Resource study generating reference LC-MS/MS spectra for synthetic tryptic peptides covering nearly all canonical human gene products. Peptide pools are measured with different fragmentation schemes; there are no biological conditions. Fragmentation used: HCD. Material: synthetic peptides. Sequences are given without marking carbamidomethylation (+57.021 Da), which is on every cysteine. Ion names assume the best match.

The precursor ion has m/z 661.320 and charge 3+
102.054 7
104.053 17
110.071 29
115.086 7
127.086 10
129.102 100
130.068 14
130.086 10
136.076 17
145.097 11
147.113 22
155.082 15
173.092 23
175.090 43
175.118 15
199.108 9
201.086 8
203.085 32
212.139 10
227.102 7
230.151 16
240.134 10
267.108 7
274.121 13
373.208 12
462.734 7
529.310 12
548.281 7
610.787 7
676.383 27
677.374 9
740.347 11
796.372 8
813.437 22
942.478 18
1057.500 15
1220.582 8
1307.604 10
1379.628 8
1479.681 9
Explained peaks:
y1+ 147.113
y3+ 373.208
y4+ 529.310
y5+ 676.383
y6+ 813.437
y7+ 942.478
y8+ 1057.500
y9+ 1220.582
y9++ 610.787
y10+ 1307.604
y12+ 1479.681
y12++ 740.347
b2+ 203.085
b3+ 274.121
y1-H2O+ 129.102
y1-NH3+ 130.086
y2-NH3++ 130.068
y7-H2O++ 462.734
b14-H2O++ 796.372
a2+ 175.090
internal-AT-CO 145.097
internal-AT-H2O 155.082
internal-AT 173.092
internal-PE-CO 199.108
internal-TK-H2O 212.139
internal-PE 227.102
internal-TK 230.151
internal-EH 267.108
Imm-E 102.054
Imm-M 104.053
Imm-H 110.071
Imm-Y 136.076
Top candidate: MAATKTASYDEHFRPEK (confident, 99%)
PTMs: none | Intensity explained: 88%